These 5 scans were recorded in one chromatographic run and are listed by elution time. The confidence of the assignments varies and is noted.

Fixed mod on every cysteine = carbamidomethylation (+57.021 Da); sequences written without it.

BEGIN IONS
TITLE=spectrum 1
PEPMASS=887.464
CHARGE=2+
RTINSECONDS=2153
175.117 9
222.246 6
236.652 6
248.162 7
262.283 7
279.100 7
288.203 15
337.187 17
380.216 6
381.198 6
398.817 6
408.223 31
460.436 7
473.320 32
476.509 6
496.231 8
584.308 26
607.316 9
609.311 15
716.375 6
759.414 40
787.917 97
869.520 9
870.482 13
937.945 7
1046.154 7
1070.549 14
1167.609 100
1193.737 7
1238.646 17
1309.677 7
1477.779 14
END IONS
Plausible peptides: {"AQPPAAAPPSAVGSSAAAPR": "fairly confident"}
Precursor neutral mass: 1772.913 Da
Termini: one end was not made by the enzyme
Peak labels:
1167.61 y13
787.92 y18^2
408.22 internal PPAAA
584.31 y13^2
337.19 internal PPAA
1238.65 y14
1477.78 y17
1070.55 y12
175.12 y1
607.32 b7
1309.68 y15
716.38 y8

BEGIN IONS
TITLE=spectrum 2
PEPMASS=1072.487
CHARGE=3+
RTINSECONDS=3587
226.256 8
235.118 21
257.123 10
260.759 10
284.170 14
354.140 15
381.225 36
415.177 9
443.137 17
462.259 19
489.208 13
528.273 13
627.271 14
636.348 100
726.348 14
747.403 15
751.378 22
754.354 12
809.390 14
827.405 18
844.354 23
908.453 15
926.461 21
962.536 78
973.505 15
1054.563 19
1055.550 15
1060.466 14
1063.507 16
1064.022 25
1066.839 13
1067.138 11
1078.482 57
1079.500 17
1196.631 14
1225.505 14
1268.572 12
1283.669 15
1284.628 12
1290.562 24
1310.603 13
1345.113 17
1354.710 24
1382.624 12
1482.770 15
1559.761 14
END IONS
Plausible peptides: {"TPSELHNDNFSLSTIAEGSHPN(deam)DDPSAPHK": "leaning"}
Precursor neutral mass: 3214.439 Da
Peak labels:
636.35 y6
1078.48 y10
381.23 y3
1290.56 b24^2
751.38 y7
1225.51 b11-NH3
1060.47 y10-H2O
284.17 y2
528.27 b5
1382.62 b26^2
415.18 b4

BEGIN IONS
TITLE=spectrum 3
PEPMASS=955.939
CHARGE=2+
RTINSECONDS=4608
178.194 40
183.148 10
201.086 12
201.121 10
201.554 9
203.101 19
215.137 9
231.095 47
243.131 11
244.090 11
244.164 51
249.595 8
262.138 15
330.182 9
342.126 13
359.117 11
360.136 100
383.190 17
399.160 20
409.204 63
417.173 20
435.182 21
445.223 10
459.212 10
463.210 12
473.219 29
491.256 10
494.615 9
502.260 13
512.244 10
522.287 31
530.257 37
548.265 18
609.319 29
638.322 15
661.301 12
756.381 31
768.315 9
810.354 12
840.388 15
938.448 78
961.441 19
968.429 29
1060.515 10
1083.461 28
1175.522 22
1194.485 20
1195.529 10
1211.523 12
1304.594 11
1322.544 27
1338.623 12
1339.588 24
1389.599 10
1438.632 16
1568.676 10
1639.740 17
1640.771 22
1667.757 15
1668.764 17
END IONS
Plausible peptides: {"TEEIVQQN(deam)GASDFSWAK": "confident"}
Precursor neutral mass: 1909.863 Da
Peak labels:
360.14 b3
231.10 b2
473.22 b4
968.43 y9
1083.46 y10
1322.54 y12-NH3
1339.59 y12
1194.49 y11-NH3
203.10 a2
1438.63 y13
840.39 y7
638.32 y5
342.13 b3-H2O
1211.52 y11
244.09 internal N(deam)GA
445.22 a4
491.26 y4
201.12 y2-NH3

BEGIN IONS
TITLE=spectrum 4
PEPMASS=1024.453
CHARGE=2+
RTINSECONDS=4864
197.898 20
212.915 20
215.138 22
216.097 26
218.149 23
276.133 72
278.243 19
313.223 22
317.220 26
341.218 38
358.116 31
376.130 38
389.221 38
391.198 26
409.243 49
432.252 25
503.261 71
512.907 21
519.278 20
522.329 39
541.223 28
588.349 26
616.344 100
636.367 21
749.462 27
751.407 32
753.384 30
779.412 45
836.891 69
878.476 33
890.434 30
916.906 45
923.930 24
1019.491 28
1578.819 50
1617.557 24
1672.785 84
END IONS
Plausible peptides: {"NTCPADQEIEHAYSDVAK": "confident"}
Precursor neutral mass: 2046.891 Da
Termini: one end was not made by the enzyme
Peak labels:
1672.79 y15
836.89 y15^2
916.91 y16^2
376.13 b3
358.12 b3-H2O
753.38 y7
890.43 y8
1019.49 y9
541.22 internal PADQE
317.22 y3
216.10 b2
432.25 y4
218.15 y2
519.28 y5

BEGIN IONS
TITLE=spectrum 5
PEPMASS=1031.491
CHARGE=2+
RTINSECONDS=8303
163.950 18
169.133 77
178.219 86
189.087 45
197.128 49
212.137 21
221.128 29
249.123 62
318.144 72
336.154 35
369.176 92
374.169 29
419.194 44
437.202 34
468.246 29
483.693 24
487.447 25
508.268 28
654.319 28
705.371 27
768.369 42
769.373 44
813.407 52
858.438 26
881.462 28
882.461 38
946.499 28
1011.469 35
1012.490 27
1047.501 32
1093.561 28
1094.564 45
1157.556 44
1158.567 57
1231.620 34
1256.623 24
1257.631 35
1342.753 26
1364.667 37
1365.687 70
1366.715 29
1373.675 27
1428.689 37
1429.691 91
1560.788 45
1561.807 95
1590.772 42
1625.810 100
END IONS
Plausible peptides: no reliable match
Precursor neutral mass: 2060.967 Da

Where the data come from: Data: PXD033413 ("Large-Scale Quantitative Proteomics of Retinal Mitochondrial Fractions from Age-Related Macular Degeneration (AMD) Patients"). Sampled organism(s): Homo sapiens. Sample conditions: material: retinal pigment epithelium, organelle-enriched fraction; clinical group: no AMD (Minnesota Grading System stage 1). Peptides were generated by digestion with trypsin. Instrument: Orbitrap Fusion Lumos.